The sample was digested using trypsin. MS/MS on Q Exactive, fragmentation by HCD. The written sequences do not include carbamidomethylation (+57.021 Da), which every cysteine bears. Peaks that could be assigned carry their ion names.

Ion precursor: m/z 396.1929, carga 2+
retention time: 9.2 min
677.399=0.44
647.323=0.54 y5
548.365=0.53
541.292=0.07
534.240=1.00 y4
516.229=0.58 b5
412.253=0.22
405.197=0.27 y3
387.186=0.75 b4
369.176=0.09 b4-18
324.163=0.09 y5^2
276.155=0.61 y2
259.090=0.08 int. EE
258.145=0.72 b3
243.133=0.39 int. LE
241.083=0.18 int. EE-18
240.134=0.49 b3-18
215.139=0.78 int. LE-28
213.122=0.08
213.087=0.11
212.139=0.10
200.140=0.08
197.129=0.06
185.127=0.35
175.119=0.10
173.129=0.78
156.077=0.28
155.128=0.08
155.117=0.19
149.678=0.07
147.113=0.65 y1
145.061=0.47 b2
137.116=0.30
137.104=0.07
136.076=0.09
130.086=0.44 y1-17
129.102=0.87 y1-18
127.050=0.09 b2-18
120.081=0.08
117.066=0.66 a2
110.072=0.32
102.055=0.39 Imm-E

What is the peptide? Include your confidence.
GSLEEEK
Posterior probability: 0.99

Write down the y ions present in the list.
y1, y2, y3, y4 and y5.

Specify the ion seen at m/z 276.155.
The ion y2 accounts for m/z 276.155: the last 2 residues (EK), charge 1+.